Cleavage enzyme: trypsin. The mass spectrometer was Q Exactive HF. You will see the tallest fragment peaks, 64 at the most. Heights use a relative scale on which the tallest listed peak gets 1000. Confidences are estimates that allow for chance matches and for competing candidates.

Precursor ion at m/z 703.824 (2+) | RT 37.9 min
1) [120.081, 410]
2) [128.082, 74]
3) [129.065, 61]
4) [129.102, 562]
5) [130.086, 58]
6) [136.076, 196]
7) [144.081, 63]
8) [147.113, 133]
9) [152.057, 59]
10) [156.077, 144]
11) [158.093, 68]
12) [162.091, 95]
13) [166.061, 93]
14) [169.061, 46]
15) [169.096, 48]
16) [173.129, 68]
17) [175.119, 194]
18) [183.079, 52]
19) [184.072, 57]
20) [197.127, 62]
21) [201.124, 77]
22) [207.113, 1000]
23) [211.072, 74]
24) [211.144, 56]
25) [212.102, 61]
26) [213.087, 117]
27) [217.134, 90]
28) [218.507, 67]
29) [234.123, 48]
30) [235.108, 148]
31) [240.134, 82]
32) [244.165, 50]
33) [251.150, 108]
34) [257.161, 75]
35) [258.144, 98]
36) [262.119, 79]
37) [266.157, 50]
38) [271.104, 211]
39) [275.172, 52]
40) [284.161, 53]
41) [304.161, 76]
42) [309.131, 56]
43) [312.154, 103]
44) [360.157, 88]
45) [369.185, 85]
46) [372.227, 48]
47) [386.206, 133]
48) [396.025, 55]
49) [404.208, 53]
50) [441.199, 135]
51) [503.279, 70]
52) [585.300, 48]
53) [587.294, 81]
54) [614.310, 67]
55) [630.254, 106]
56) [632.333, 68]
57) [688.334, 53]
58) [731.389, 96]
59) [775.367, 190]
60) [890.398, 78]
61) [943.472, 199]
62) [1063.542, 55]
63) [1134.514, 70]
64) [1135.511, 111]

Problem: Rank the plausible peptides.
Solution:
#1 SFNDPDVEVEQK (confident)

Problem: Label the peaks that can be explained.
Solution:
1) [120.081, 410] Imm-F
2) [128.082, 74] unknown
3) [129.065, 61] unknown
4) [129.102, 562] y1-18
5) [130.086, 58] y1-17
6) [136.076, 196] unknown
7) [144.081, 63] unknown
8) [147.113, 133] y1
9) [152.057, 59] unknown
10) [156.077, 144] unknown
11) [158.093, 68] unknown
12) [162.091, 95] unknown
13) [166.061, 93] unknown
14) [169.061, 46] unknown
15) [169.096, 48] unknown
16) [173.129, 68] unknown
17) [175.119, 194] unknown
18) [183.079, 52] unknown
19) [184.072, 57] unknown
20) [197.127, 62] unknown
21) [201.124, 77] unknown
22) [207.113, 1000] a2
23) [211.072, 74] unknown
24) [211.144, 56] unknown
25) [212.102, 61] unknown
26) [213.087, 117] unknown
27) [217.134, 90] unknown
28) [218.507, 67] unknown
29) [234.123, 48] unknown
30) [235.108, 148] b2
31) [240.134, 82] unknown
32) [244.165, 50] unknown
33) [251.150, 108] unknown
34) [257.161, 75] y2-18
35) [258.144, 98] y2-17
36) [262.119, 79] unknown
37) [266.157, 50] unknown
38) [271.104, 211] unknown
39) [275.172, 52] y2
40) [284.161, 53] unknown
41) [304.161, 76] unknown
42) [309.131, 56] unknown
43) [312.154, 103] int PDV
44) [360.157, 88] unknown
45) [369.185, 85] unknown
46) [372.227, 48] unknown
47) [386.206, 133] y3-18
48) [396.025, 55] unknown
49) [404.208, 53] y3
50) [441.199, 135] int PDVE
51) [503.279, 70] y4
52) [585.300, 48] unknown
53) [587.294, 81] unknown
54) [614.310, 67] y5-18
55) [630.254, 106] unknown
56) [632.333, 68] y5
57) [688.334, 53] unknown
58) [731.389, 96] y6
59) [775.367, 190] unknown
60) [890.398, 78] unknown
61) [943.472, 199] y8
62) [1063.542, 55] unknown
63) [1134.514, 70] unknown
64) [1135.511, 111] unknown

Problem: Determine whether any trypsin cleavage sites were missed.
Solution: No site was missed.